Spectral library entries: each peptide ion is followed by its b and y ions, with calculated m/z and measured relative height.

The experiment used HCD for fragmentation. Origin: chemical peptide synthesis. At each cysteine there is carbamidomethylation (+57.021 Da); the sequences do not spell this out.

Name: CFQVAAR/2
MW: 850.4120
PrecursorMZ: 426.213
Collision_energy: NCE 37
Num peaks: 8
175.119 62 y1
246.156 17 y2
308.106 16 b2
317.193 53 y3
416.262 71 y4
436.165 12 b3
544.320 100 y5
691.389 32 y6

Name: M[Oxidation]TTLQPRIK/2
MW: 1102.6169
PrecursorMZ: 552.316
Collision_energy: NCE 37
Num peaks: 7
147.113 100 y1
249.090 18 b2
350.138 15 b3
513.351 59 y4
641.409 32 y5
754.493 42 y6
855.541 29 y7

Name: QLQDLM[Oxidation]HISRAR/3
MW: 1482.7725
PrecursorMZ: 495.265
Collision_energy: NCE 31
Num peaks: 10
175.119 19 y1
242.150 12 b2
245.148 3 y4^2
301.690 8 y5^2
370.220 30 y6^2
443.737 21 y7^2
500.279 51 y8^2
557.793 83 y9^2
621.822 100 y10^2
678.364 14 y11^2

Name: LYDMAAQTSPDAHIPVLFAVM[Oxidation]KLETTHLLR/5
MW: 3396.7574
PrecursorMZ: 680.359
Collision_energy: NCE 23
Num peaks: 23
175.119 9 y1
277.155 67 b2
392.182 75 b3
401.287 5 y3
523.222 6 b4
525.629 7 y13^3
563.324 4 y14^3
594.259 19 b5
628.697 28 y16^3
629.353 28 y10^2
665.296 18 b6
678.887 9 y11^2
714.406 11 y12^2
787.940 13 y13^2
806.451 61 y21^3
835.461 39 y22^3
844.482 9 y14^2
869.144 66 y23^3
869.484 100 y7
911.830 19 y24^3
935.509 32 y25^3
942.542 27 y16^2
959.188 19 y26^3

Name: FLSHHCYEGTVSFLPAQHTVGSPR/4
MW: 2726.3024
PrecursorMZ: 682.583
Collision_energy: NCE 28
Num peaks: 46
175.119 2 y1
243.129 1 b4^2
261.160 8 b2
272.172 4 y2
311.658 1 b5^2
348.192 4 b3
350.521 2 y10^3
359.204 2 y3
377.204 6 y7^2
391.674 3 b6^2
416.225 8 y4
441.233 3 y8^2
473.205 7 b7^2
476.752 4 y9^2
485.251 2 b4
499.272 1 y14^3
515.294 9 y5
525.278 100 y10^2
537.727 24 b8^2
566.237 15 b9^2
581.820 29 y11^2
616.341 11 y6
616.761 31 b10^2
622.310 4 b5
655.354 23 y12^2
666.296 14 b11^2
698.870 65 y13^2
709.812 11 b12^2
738.346 1 b19^3
748.404 17 y14^2
753.400 11 y7
782.340 3 b6
783.346 5 b13^2
798.928 2 y15^2
823.057 6 y22^3
827.439 8 y16^2
881.459 4 y8
891.960 2 y17^2
945.404 1 b7
952.496 3 y9
1049.549 21 y10
1074.446 3 b8
1131.468 3 b9
1162.633 2 y11
1232.515 3 b10
1331.584 1 b11

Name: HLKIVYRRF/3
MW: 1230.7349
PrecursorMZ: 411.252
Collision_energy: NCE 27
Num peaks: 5
166.086 33 y1
251.150 19 b2
427.256 6 y6^2
491.303 72 y7^2
547.845 100 y8^2

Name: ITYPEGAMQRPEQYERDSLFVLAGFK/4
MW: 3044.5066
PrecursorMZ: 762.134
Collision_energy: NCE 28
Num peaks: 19
147.113 3 y1
215.139 16 b2
294.181 2 y2
351.203 3 y3
378.202 1 b3
422.240 2 y4
535.324 1 y5
558.295 1 y14^3
626.856 1 y11^2
728.380 1 y18^3
772.060 2 y19^3
795.739 1 y20^3
814.746 10 y21^3
857.760 11 y22^3
875.432 1 b22^3
890.111 100 y23^3
944.466 42 y24^3
949.986 1 y16^2
978.148 20 y25^3

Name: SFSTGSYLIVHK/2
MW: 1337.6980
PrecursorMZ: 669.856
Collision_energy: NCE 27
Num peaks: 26
147.113 13 y1
235.108 68 b2
284.172 31 y2
322.140 17 b3
383.240 29 y3
423.187 2 b4
430.255 1 y7^2
458.766 6 y8^2
480.209 2 b5
496.324 18 y4
509.290 15 y9^2
552.806 61 y10^2
567.241 1 b6
596.803 1 b11^2
609.408 14 y5
626.340 9 y11^2
730.304 1 b7
772.472 20 y6
843.388 3 b8
859.504 22 y7
916.525 63 y8
956.472 2 b9
1017.573 44 y9
1055.541 3 b10
1104.605 100 y10
1192.600 6 b11

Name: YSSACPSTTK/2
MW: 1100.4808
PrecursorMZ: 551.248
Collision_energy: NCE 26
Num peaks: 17
147.113 3 y1
248.160 6 y2
251.103 45 b2
338.135 4 b3
347.165 8 y6^2
349.208 4 y3
382.684 2 y7^2
409.172 5 b4
426.200 13 y8^2
436.240 3 y4
469.716 6 y9^2
533.293 60 y5
569.202 5 b5
693.324 36 y6
764.361 24 y7
851.393 100 y8
938.425 45 y9